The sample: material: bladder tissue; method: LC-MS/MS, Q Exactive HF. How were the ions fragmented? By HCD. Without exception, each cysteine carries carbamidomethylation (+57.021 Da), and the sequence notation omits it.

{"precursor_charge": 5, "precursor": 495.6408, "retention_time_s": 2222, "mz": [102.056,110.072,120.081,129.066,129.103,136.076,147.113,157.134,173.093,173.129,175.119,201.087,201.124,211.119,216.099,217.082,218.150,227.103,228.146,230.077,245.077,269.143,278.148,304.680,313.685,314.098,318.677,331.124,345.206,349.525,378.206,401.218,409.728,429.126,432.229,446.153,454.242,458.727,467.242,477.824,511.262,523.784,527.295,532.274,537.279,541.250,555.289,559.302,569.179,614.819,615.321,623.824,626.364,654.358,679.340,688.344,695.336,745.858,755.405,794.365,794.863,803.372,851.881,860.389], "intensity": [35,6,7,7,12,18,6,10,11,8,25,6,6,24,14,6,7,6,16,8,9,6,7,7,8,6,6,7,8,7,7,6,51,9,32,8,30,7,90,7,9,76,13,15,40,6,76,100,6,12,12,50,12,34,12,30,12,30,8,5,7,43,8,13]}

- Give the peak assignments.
  559.302,y9^2
467.242,y7^2
523.784,y8^2
555.289,b5
409.728,y6^2
623.824,y10^2
803.372,y13^2
537.279,b5-H2O
102.056,imm. E
654.358,b6
688.344,y11^2
745.858,y12^2
454.242,b4
175.119,y1
211.119,b2-NH3
228.146,b2
216.099,TN internal
860.389,y14^2
527.295,a5
615.321,y10-H2O^2 iso1
614.819,y10-H2O^2
679.340,y11-H2O^2
626.364,a6
173.093,EA-CO internal
245.077,DE internal
851.881,y14-NH3^2
230.077,ND internal
345.206,y5^2
446.153,TNDD internal
173.129,TV-CO internal
755.405,b7
331.124,TND internal
349.525,y8^3
378.206,b7^2
278.148,b5^2
794.863,y13-NH3^2
458.727,y7-NH3^2
401.218,y6-NH3^2
201.087,EA internal
269.143,b5-H2O^2
201.124,TV internal
318.677,b6-H2O^2
541.250,b10-H2O^2
217.082,DE-CO internal
227.103,PE internal
794.365,y13-H2O^2

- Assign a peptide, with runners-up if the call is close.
  ARPETVTNDDEEALDEETKRR
Probability: 99%
Runners-up: none

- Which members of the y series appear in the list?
  y1, y5, y6, y7, y8, y9, y10, y11, y12, y13 and y14.

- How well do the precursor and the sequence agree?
  Calculation gives m/z 495.6409, hence an error of -0.2 ppm.

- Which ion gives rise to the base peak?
  At m/z 559.302: y9^2, corresponding to the last 9 residues (ALDEETKRR), charge 2+.

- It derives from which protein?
  RNA-binding protein 25 (RBM25, P49756), residues 183 to 203.